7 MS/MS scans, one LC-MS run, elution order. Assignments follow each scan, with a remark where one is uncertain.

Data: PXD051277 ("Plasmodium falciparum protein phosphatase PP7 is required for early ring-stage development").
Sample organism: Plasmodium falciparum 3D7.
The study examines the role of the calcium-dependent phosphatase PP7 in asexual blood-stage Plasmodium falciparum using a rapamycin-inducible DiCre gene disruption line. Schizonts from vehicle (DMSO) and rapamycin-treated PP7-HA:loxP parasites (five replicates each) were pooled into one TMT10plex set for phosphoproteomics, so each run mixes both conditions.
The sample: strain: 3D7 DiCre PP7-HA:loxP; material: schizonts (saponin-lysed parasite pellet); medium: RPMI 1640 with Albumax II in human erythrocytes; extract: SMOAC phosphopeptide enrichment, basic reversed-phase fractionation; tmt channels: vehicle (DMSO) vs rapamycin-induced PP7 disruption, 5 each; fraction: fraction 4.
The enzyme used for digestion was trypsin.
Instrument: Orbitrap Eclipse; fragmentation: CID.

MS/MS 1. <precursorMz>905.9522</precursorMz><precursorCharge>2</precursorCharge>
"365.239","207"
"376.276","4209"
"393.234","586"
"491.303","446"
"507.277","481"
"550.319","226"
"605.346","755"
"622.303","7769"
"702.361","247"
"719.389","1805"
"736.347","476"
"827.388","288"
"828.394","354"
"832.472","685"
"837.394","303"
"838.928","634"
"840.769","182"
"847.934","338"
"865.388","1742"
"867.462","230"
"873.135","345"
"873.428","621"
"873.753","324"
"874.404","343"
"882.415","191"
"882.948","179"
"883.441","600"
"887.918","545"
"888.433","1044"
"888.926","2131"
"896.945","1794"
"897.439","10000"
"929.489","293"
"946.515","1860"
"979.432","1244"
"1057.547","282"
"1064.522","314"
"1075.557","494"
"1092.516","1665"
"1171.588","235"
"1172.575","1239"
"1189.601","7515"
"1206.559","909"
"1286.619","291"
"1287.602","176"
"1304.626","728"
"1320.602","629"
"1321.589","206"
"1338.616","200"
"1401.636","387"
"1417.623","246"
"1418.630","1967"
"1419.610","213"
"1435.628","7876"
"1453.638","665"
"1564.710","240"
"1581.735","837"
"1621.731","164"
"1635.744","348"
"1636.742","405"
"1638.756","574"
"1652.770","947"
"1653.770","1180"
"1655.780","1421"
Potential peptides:
  [+229.1629]-YNDNENINNDK[+229.1629] (99%)
Peak annotations: 365.239 a(1), 376.276 y(1), 393.234 b(1), 491.303 y(2), 507.277 b(2), 605.346 y(3), 622.303 b(3), 702.361 y(4)-NH3, 719.389 y(4), 736.347 b(4), 832.472 y(5), 837.394 a(5), 865.388 b(5), 896.945 precursor-H2O++, 897.439 precursor-NH3++, 929.489 y(6)-NH3, 946.515 y(6), 979.432 b(6), 1057.547 y(7)-H2O, 1064.522 a(7), 1075.557 y(7), 1092.516 b(7), 1171.588 y(8)-H2O, 1172.575 y(8)-NH3, 1189.601 y(8), 1206.559 b(8), 1286.619 y(9)-H2O, 1287.602 y(9)-NH3, 1304.626 y(9), 1320.602 b(9), 1401.636 y(10)-NH3, 1417.623 b(10)-H2O, 1435.628 b(10)

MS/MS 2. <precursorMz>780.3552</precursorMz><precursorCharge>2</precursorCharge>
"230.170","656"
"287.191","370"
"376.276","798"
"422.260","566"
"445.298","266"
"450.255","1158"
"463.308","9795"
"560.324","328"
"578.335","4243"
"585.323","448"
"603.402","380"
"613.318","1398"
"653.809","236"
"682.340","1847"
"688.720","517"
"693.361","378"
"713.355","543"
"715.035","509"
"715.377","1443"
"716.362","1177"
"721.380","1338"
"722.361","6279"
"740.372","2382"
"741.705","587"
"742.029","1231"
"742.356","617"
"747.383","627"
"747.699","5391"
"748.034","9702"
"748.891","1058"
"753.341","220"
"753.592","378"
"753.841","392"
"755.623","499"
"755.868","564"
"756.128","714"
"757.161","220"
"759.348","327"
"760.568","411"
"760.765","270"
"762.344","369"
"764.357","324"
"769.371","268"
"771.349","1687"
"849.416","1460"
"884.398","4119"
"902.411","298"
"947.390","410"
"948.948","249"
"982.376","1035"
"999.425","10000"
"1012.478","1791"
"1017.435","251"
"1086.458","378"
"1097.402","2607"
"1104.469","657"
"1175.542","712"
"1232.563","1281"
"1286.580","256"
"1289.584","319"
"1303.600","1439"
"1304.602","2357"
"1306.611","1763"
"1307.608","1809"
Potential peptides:
  [+229.1629]-GYYS[+79.9663]SDDSK[+229.1629] (70%)
  [+229.1629]-GYYSS[+79.9663]DDSK[+229.1629] (25%)
Same sequence; the site is what is uncertain.
Peak annotations under the best match: 230.170 cleaved tag, 287.191 b(1), 376.276 y(1), 422.260 a(2), 445.298 y(2)-H2O, 450.255 b(2), 463.308 y(2), 560.324 y(3)-H2O, 578.335 y(3), 585.323 a(3), 613.318 b(3), 682.340 b(4)-H3PO4, 693.361 y(4), 769.371 b(5)-H3PO4, 771.349 precursor-H2O++, 849.416 y(6)-H3PO4, 884.398 b(6)-H3PO4, 947.390 y(6), 982.376 b(6), 999.425 b(7)-H3PO4, 1012.478 y(7)-H3PO4, 1086.458 b(8)-H3PO4, 1097.402 b(7), 1175.542 y(8)-H3PO4

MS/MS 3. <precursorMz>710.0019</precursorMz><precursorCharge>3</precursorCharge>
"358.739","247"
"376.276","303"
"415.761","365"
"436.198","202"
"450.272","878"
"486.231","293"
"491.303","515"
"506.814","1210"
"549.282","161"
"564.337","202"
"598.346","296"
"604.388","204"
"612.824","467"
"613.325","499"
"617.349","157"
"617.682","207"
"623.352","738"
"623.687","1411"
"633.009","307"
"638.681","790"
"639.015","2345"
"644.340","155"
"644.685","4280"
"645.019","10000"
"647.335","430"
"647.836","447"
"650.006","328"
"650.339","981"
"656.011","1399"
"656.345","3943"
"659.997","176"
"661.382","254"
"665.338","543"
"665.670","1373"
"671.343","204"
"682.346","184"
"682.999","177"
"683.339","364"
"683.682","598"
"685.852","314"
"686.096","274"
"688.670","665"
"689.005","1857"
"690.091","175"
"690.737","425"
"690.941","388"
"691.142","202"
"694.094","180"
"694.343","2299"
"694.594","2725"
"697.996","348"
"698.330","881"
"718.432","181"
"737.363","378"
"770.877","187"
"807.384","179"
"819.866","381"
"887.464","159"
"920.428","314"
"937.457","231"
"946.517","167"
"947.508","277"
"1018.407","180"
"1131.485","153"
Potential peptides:
  [+229.1629]-K[+229.1629]ENS[+79.9663]INS[+79.9663]STLM[+15.9949]NR (90%)
Peak annotations: 358.739 b(2)++, 415.761 b(3)++, 436.198 y(3), 450.272 b(4)-H3PO4++, 506.814 b(5)-H3PO4++, 549.282 y(4), 612.824 b(6)++, 613.325 b(6)++ isotope, 647.335 b(7)-H3PO4++, 647.836 b(7)-H3PO4++ isotope, 688.670 precursor-CH4SO+++, 737.363 y(6), 920.428 b(11)++, 1018.407 y(8), 1131.485 y(9)

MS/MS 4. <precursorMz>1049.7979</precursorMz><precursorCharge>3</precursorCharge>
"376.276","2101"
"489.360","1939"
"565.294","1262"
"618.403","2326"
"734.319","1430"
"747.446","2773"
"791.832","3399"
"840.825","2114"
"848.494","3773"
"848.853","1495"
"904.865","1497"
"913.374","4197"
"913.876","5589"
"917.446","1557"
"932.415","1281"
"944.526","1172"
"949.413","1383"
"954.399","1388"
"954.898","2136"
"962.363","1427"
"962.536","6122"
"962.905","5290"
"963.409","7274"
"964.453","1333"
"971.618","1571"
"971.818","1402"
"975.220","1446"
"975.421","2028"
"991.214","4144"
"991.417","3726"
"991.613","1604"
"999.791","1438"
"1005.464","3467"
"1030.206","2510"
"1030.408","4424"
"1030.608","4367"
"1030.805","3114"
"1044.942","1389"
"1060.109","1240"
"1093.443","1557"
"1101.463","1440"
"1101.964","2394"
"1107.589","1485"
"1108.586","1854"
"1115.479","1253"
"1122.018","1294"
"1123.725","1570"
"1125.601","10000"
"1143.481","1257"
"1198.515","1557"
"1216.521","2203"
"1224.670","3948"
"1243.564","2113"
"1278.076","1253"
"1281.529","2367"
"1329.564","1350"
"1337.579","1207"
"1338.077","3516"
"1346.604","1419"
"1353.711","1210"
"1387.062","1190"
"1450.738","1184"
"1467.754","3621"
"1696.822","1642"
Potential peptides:
  [+229.1629]-EHS[+79.9663]NEC[+57.0215]FTHNDNEVYNTEELK[+229.1629] (95%)
Peak annotations: 376.276 y(1), 489.360 y(2), 565.294 b(3)-H3PO4, 618.403 y(3), 734.319 b(10)-H3PO4++, 747.446 y(4), 791.832 b(11)-H3PO4++, 840.825 b(11)++, 848.494 y(5), 848.853 b(12)-H3PO4++, 913.374 b(13)-H3PO4++, 913.876 b(13)-H3PO4++ isotope, 917.446 y(13)++, 944.526 y(6)-H2O, 962.363 b(13)++, 962.536 y(6), 962.905 b(14)-H3PO4++, 963.409 b(14)-H3PO4++ isotope, 1101.463 b(16)-H3PO4++, 1101.964 b(16)-H3PO4++ isotope, 1107.589 y(7)-H2O, 1108.586 y(7)-H2O isotope, 1115.479 b(7)-H3PO4, 1125.601 y(7), 1216.521 b(8)-H3PO4, 1224.670 y(8), 1337.579 b(20)-H3PO4++, 1338.077 b(20)-H3PO4++ isotope, 1353.711 y(9), 1450.738 y(10)-NH3, 1467.754 y(10), 1696.822 y(12)

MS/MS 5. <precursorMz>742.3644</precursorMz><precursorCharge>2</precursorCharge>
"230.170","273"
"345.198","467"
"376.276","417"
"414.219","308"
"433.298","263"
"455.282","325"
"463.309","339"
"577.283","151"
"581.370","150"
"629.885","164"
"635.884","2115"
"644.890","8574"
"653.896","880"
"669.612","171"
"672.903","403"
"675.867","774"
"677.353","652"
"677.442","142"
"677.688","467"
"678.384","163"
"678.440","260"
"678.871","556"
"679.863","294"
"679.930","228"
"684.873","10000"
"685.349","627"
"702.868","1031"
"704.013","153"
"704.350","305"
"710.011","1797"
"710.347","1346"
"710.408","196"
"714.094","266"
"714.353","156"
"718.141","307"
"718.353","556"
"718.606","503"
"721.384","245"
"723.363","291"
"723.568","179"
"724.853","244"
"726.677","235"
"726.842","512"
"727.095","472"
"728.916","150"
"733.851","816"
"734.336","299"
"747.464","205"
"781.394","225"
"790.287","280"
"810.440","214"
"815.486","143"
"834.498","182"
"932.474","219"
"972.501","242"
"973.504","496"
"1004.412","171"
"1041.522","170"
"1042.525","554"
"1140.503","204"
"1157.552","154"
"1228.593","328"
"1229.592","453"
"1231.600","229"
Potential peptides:
  [+229.1629]-GS[+79.9663]VSS[+79.9663]TISK[+229.1629] (40%)
  [+229.1629]-GSVS[+79.9663]S[+79.9663]TISK[+229.1629] (25%)
  [+229.1629]-GS[+79.9663]VS[+79.9663]STISK[+229.1629] (25%)
Same sequence; the site is what is uncertain.
Peak annotations under the best match: 230.170 cleaved tag, 376.276 y(1), 455.282 b(3)-H3PO4, 463.309 y(2), 677.442 y(4), 733.851 precursor-NH3++

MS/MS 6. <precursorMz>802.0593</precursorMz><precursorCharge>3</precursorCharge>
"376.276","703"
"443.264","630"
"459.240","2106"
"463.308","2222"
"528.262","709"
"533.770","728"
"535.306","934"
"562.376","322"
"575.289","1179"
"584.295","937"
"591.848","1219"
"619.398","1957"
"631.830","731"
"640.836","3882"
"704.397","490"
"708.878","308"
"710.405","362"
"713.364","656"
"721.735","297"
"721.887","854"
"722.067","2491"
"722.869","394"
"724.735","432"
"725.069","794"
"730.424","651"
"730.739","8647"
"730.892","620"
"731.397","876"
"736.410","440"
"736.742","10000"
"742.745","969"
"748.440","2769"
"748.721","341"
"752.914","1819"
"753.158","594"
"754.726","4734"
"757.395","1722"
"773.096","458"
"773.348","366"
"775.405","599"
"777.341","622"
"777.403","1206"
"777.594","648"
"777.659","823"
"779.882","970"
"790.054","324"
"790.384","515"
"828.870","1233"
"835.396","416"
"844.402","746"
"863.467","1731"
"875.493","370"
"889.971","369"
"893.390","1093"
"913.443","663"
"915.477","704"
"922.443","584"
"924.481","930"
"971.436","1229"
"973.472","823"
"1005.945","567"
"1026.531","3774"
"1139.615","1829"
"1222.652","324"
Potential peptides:
  [+229.1629]-NDS[+79.9663]K[+229.1629]T[+79.9663]TIYDEGVSK[+229.1629] (85%)
  [+229.1629]-NDS[+79.9663]K[+229.1629]TT[+79.9663]IYDEGVSK[+229.1629] (10%)
Same sequence; the site is what is uncertain.
Peak annotations under the best match: 376.276 y(1), 443.264 b(4)-H3PO4++, 459.240 b(2), 463.308 y(2), 528.262 b(3)-H3PO4, 533.770 b(5)-H3PO4++, 562.376 y(3), 584.295 b(6)-H3PO4++, 619.398 y(4), 640.836 b(7)-H3PO4++, 730.424 y(5)-H2O, 748.440 y(5), 779.882 b(9)-H3PO4++, 828.870 b(9)++, 844.402 b(10)-H3PO4++, 863.467 y(6), 889.971 y(11)++, 893.390 b(10)++, 922.443 b(12)-H3PO4++, 924.481 y(12)-H3PO4++, 971.436 b(12)++, 973.472 y(12)++, 1005.945 b(13)-H2O++, 1026.531 y(7), 1139.615 y(8), 1222.652 y(9)-H2O

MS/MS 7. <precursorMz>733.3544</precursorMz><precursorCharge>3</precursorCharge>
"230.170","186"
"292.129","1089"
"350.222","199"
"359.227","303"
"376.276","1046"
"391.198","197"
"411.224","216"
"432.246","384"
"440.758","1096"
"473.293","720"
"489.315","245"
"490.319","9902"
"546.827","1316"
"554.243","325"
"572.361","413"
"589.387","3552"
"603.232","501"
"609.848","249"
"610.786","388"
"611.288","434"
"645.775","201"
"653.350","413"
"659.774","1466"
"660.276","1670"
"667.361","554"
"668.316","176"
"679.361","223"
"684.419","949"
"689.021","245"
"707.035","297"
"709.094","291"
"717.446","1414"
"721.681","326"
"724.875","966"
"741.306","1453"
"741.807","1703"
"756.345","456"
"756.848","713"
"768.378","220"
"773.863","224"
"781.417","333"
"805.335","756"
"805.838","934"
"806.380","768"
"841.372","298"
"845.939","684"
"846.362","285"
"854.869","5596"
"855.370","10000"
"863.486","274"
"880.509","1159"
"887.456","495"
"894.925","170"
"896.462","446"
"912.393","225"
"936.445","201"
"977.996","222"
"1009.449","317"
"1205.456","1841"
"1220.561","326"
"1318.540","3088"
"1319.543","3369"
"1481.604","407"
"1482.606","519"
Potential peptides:
  [+229.1629]-NATYS[+79.9663]DDEIYQVNK[+229.1629] (95%)
Peak annotations: 230.170 cleaved tag, 359.227 y(4)++, 376.276 y(1), 391.198 int(YQV), 432.246 y(5)-NH3++, 440.758 y(5)++, 473.293 y(2)-NH3, 490.319 y(2), 572.361 y(3)-NH3, 589.387 y(3), 679.361 b(4), 717.446 y(4), 846.362 b(5), 863.486 y(5)-NH3, 880.509 y(5), 1205.456 b(8), 1220.561 b(9)-H3PO4, 1318.540 b(9), 1319.543 b(9) isotope, 1481.604 b(10), 1482.606 b(10) isotope